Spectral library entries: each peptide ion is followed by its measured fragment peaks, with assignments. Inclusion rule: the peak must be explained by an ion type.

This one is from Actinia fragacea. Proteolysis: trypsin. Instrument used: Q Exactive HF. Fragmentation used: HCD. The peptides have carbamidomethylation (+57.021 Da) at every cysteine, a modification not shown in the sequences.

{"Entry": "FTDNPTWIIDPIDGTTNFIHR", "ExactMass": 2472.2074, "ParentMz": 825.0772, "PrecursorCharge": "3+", "peaks": [[120.080,1000,"immonium F"],[175.118,417,"y1"],[212.102,465,"int NP"],[221.127,384,"a2"],[229.117,139,"int ID"],[230.077,131,"int DN"],[249.123,314,"b2"],[312.176,248,"y2"],[326.170,321,"int IDP"],[331.124,140,"int TDN"],[364.149,190,"b3"],[367.172,149,"int PTW-H2O"],[385.184,237,"int PTW"],[401.219,127,"int TWI"],[498.268,138,"int PTWI"],[627.318,212,"y11-NH3(2+)"],[635.826,565,"y11(2+)"],[659.262,192,"b6-NH3"],[726.378,142,"int PTWIID"],[787.412,195,"y6"],[862.368,141,"b7"],[945.486,725,"y8"],[975.451,145,"b8"],[1060.511,965,"y9"],[1270.645,968,"y11"],[1385.669,501,"y12"],[1498.749,303,"y13"]]}
Certainty: secure, 99%

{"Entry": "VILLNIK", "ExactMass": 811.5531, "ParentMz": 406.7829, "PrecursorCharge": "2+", "peaks": [[129.102,103,"y1-H2O"],[147.112,115,"y1"],[185.164,1000,"a2"],[199.179,80,"int IL-CO"],[200.138,116,"int LN-CO"],[213.159,194,"b2"],[227.174,137,"int IL"],[228.133,117,"int LN"],[260.195,106,"y2"],[341.216,543,"int LLN"],[357.211,86,"y3-NH3"],[374.238,245,"y3"],[454.300,126,"int ILLN"],[487.320,224,"y4"],[600.405,860,"y5"],[713.487,173,"y6"]]}
Certainty: probable, 95%